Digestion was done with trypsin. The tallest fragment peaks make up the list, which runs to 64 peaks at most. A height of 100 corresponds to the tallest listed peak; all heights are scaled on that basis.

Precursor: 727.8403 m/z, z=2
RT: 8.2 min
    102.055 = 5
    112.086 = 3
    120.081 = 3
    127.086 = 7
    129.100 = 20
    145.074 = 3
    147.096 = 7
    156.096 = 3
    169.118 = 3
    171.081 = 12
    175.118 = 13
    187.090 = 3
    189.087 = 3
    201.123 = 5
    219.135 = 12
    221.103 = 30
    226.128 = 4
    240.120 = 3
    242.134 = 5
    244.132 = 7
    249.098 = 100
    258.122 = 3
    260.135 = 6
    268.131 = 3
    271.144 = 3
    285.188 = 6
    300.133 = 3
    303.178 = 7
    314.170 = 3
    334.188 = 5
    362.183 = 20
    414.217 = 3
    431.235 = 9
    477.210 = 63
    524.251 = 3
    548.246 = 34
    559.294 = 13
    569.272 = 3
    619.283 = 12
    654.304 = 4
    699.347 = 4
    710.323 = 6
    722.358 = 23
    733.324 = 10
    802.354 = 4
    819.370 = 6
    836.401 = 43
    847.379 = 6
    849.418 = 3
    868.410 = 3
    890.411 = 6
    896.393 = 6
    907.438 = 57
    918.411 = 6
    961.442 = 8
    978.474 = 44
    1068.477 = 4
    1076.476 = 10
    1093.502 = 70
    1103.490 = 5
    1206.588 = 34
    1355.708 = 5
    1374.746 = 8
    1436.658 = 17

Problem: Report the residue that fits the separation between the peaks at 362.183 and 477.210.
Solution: The distance between the peaks is 115.027, which fits the residue mass of aspartate (D), 115.027.

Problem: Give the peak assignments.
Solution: 112.086: imm. R-NH3, 175.118: y1, 221.103: a2, 249.098: b2, 303.178: y2, 334.188: a3, 362.183: b3, 431.235: y3, 477.210: b4, 548.246: b5, 559.294: y4, 619.283: b6, 722.358: y5, 733.324: b7, 819.370: y6-NH3, 836.401: y6, 890.411: y7-NH3, 896.393: b8, 907.438: y7, 961.442: y8-NH3, 978.474: y8, 1076.476: y9-NH3, 1093.502: y9, 1206.588: y10

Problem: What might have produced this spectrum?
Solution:
1. (pyro)-QHLDAANYQQQR - 99%

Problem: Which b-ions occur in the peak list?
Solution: b2, b3, b4, b5, b6, b7 and b8.

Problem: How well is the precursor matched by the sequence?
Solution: A theoretical m/z of 727.8422 puts the error at -2.6 ppm.